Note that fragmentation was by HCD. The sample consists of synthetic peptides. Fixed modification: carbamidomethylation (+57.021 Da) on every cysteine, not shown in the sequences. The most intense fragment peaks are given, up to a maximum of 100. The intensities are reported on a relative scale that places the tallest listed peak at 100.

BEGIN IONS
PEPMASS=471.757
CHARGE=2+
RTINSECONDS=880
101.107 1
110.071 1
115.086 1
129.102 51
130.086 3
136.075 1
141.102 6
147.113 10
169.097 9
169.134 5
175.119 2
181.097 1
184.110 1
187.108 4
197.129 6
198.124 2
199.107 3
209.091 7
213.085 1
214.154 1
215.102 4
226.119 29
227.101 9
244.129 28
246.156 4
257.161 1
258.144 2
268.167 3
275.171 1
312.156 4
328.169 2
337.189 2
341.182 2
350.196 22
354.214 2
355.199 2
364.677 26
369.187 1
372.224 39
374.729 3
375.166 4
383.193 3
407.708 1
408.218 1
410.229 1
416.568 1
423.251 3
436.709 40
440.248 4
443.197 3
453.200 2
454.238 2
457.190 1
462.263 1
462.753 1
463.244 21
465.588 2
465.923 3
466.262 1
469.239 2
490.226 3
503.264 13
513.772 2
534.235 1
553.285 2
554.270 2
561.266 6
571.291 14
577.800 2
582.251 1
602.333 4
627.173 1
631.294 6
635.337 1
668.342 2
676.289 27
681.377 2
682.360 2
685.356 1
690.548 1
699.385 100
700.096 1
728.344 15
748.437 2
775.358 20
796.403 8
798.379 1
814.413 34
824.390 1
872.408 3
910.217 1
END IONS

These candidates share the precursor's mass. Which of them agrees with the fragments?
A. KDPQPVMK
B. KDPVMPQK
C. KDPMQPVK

B, that is, KDPVMPQK. Matched b and y ions by option: 10 for A, 15 for B and 9 for C.

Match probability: 0.99
Peak assignments:
147.113  y1
275.171  y2
372.224  y3
503.264  y4
602.333  y5
699.385  y6
350.196  y6^2+
814.413  y7
407.708  y7^2+
244.129  b2
341.182  b3
440.248  b4
571.291  b5
668.342  b6
796.403  b7
129.102  y1-H2O
130.086  y1-NH3
257.161  y2-H2O
258.144  y2-NH3
354.214  y3-H2O
355.199  y3-NH3
682.360  y6-NH3
226.119  b2-H2O
227.101  b2-NH3
553.285  b5-H2O
101.107  a1
462.753  parent-H2O^2+
463.244  parent-NH3^2+
169.134  internal PV-CO
197.129  internal PV
213.085  internal DP
312.156  internal DPV
328.169  internal PVM
443.197  internal DPVM